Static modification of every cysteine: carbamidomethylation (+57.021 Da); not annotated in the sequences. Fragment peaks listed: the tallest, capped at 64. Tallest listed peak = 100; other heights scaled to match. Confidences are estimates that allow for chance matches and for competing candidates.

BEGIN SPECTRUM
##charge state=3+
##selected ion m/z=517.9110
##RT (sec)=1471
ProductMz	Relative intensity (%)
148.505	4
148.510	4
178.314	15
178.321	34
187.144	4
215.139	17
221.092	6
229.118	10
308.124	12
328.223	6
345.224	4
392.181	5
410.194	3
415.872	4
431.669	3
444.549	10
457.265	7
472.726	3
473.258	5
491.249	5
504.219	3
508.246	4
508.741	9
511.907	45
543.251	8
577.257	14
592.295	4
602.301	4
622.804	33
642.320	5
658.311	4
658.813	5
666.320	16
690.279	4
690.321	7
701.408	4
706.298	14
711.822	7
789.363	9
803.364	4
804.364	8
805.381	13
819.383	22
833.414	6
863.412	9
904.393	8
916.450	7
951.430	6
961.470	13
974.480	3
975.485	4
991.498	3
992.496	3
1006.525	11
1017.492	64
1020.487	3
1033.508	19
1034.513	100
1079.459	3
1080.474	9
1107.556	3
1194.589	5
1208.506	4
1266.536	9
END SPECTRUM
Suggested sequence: GYSPGPGGNFEEGRK (firm, 99%)
Mods: none
Monoisotopic mass: 1550.7114 Da
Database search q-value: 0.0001
Neutral mass: 1550.711 Da
Ion assignments: 622.804 y12++ | 666.320 y13++ | 444.549 y13+++ | 473.258 z4+ | 602.301 z5+ | 863.412 z7+ | 658.311 z13++ | 221.092 b2+ | 308.124 b3+ | 690.321 c8+ | 804.364 c9+ | 951.430 c10+ | 1080.474 c11+ | 1266.536 c13+ | 711.822 c14++ | 345.224 z3+H+ | 1079.459 c11-H+ | 1208.506 c12-H+ | 511.907 p-H2O+++ | 658.813 z13++ M+1
Apparently also in the isolation window: TLLEGEESR, charge 2, m/z 517.26; its peaks: 215.139 b2+ | 328.223 b3+ | 457.265 b4+ | 577.257 y5+ | 706.298 y6+ | 819.383 y7+

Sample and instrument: Peptides were generated by digestion with trypsin. Precursor fragmentation: EThcD.